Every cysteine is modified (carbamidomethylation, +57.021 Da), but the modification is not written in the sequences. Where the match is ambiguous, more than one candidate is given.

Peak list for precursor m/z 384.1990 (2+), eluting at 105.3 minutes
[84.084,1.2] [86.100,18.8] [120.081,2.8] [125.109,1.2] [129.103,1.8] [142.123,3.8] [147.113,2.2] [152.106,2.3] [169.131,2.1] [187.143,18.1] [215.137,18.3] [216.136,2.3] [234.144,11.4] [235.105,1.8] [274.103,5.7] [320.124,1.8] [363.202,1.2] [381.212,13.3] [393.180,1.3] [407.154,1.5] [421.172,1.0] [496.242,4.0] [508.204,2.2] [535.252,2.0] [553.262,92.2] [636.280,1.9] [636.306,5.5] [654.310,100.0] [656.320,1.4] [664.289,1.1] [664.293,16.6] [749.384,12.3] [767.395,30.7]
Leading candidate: LTGDFSK
Estimated probability: 90%
Could also be: ITGDFSK (prob. 10%)
I/L variants: identical fragment masses.
PTMs: none; Molecular formula: C34H54N8O12; Mass error: -3.5 ppm; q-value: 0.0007; From protein: Cag pathogenicity island protein CagA (CagA, A0A097ZNM1); Residues: 801-807; Order not shown by the fragments: none
Ion assignments, taking the likeliest candidate:
[84.084,1.2][?] [86.100,18.8][?] [120.081,2.8][F immonium] [125.109,1.2][?] [129.103,1.8][y1-H2O+] [142.123,3.8][?] [147.113,2.2][y1+] [152.106,2.3][?] [169.131,2.1][?] [187.143,18.1][a2+] [215.137,18.3][b2+] [216.136,2.3][y2-H2O+] [234.144,11.4][y2+] [235.105,1.8][?] [274.103,5.7][TGD internal] [320.124,1.8][GDF internal] [363.202,1.2][y3-H2O+] [381.212,13.3][y3+] [393.180,1.3][?] [407.154,1.5][GDFS internal] [421.172,1.0][TGDF internal] [496.242,4.0][y4+] [508.204,2.2][?] [535.252,2.0][y5-H2O+] [553.262,92.2][y5+] [636.280,1.9][?] [636.306,5.5][y6-H2O+] [654.310,100.0][y6+] [656.320,1.4][?] [664.289,1.1][?] [664.293,16.6][?] [749.384,12.3][?] [767.395,30.7][prec+]

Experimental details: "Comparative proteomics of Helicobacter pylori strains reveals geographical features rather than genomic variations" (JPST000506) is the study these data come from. Sample conditions: organism: Helicobacter pylori. Peptides were generated by digestion with trypsin.